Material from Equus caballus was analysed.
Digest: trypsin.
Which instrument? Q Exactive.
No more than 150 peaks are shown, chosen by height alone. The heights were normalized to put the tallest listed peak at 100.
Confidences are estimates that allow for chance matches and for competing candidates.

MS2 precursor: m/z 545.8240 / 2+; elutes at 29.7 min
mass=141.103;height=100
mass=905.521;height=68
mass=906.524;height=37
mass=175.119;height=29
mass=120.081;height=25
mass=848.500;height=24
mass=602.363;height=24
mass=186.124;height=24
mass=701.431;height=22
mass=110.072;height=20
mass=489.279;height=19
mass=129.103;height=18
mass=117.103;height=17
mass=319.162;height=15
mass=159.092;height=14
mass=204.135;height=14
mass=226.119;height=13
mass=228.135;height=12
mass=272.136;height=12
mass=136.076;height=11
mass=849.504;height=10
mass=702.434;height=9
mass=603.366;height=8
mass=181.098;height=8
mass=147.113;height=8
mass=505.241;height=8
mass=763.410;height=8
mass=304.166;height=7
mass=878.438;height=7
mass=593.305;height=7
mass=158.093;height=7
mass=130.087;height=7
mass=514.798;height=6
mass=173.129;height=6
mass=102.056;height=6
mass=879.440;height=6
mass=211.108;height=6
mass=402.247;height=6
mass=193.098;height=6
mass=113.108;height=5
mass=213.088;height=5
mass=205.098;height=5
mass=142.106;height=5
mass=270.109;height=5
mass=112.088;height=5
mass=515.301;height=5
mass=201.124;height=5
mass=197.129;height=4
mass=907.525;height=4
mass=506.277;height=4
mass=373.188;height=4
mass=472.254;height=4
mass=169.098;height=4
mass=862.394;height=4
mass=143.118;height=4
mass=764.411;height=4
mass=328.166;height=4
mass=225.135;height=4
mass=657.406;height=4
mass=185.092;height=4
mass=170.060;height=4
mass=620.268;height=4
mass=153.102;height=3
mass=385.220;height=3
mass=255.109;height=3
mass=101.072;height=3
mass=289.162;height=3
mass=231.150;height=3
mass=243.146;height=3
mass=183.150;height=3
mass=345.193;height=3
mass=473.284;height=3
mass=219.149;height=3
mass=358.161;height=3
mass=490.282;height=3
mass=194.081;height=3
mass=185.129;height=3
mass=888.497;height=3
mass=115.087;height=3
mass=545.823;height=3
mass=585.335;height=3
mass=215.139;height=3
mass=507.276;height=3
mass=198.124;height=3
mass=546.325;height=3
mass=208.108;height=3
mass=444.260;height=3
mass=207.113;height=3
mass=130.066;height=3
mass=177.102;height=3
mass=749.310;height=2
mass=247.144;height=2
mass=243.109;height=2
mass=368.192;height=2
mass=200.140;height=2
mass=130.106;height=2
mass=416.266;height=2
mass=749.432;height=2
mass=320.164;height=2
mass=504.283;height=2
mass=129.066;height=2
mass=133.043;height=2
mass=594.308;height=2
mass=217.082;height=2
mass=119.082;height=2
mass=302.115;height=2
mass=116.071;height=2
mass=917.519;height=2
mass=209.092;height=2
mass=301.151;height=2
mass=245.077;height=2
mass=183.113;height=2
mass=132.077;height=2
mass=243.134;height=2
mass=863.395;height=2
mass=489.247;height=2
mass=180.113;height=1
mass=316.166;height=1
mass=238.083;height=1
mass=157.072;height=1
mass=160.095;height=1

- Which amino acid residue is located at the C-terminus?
  R = arginine.

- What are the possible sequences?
  - (cam)-KGFVLSLNR - high, 85%

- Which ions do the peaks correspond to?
  112.088 imm(R-NH3) | 120.081 imm(F) | 158.093 y1-NH3 | 175.119 y1 | 186.124 b1 | 225.135 b2-H2O | 226.119 b2-NH3 | 243.146 b2 | 272.136 y2-NH3 | 289.162 y2 | 304.166 GFV internal | 373.188 b3-NH3 | 385.220 y3-NH3 | 402.247 y3 | 444.260 y8-H2O++ | 472.254 b4-NH3 | 489.279 b4 | 490.282 b4 13C | 545.823 parent++ | 546.325 parent++ 13C | 585.335 b5-NH3 | 602.363 b5 | 603.366 b5 13C | 701.431 y6 | 702.434 y6 13C | 848.500 y7 | 849.504 y7 13C | 888.497 y8-NH3 | 905.521 y8 | 906.524 y8 13C | 907.525 y8 13C2